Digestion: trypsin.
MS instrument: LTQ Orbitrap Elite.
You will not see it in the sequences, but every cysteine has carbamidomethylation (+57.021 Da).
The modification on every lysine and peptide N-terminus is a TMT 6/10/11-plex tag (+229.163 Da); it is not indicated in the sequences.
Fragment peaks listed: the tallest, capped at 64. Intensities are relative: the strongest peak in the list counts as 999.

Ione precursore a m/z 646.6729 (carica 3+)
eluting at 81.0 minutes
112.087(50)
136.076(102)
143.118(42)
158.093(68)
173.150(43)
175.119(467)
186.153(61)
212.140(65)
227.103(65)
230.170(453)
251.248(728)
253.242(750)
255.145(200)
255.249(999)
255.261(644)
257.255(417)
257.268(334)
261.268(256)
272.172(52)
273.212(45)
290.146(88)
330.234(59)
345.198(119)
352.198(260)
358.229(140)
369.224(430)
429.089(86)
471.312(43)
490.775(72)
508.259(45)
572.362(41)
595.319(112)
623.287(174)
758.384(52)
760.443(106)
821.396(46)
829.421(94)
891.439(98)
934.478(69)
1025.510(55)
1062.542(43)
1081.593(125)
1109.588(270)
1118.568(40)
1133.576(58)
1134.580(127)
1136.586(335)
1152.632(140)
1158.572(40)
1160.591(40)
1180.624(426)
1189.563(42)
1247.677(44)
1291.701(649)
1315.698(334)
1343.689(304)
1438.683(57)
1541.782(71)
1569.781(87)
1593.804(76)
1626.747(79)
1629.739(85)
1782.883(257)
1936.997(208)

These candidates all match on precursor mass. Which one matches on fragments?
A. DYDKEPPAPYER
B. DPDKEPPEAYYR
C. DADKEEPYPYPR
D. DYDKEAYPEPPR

Answer: D
Matching the b and y ions to the spectrum gives 9 for A, 3 for B, 4 for C and 15 for D.

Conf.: very strong, 99%
Peaks accounted for:
175.12: y1
230.17: whole tag
369.22: y3
1180.62: b6
1315.70: a7
1343.69: b7
1109.59: b5
352.20: y3-NH3
255.15: y2-NH3
623.29: b3
1152.63: a6
1081.59: a5
345.20: b1
595.32: y5
136.08: imm(Y)
829.42: y7
1569.78: b9
1593.80: y11
490.78: b4^2
1541.78: a9
158.09: y1-NH3
272.17: y2
758.38: y6
112.09: imm(R-NH3)
508.26: b2